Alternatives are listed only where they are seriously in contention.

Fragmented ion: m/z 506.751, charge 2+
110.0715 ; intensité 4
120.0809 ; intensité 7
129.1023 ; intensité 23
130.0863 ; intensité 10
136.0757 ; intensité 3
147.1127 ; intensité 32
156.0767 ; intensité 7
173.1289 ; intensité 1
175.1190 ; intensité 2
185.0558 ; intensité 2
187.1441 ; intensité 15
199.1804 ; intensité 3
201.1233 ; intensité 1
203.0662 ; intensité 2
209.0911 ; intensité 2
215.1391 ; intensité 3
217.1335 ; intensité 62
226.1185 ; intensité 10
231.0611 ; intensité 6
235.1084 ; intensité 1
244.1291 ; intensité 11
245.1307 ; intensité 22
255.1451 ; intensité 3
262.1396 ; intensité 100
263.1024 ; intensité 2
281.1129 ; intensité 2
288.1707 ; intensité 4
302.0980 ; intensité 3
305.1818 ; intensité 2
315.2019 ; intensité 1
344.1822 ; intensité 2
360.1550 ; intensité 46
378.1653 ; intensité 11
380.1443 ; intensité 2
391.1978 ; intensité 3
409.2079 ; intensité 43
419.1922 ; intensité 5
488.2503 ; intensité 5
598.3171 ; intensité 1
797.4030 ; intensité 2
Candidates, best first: {"DDAITLEVH": "65%", "another sequence or form": "35%"}
Assignments: 156.0767: y1, 255.1451: y2, 598.3171: y5, 231.0611: b2, 302.0980: b3, 203.0662: a2, 110.0715: imm(H)

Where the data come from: The study covers Spodoptera frugiperda and Trichoplusia ni. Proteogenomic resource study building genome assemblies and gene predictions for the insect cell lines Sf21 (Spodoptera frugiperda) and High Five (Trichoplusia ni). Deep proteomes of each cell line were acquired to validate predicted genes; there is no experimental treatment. The sample: strain: Sf21; material: cells; extract: tryptic peptides, high pH reversed-phase prefractionated; method: MaxQuant Andromeda peak list, HCD FTMS. Proteolytic enzyme: trypsin. Where isotope peaks gave a fragment's charge, it was converted to its singly charged m/z.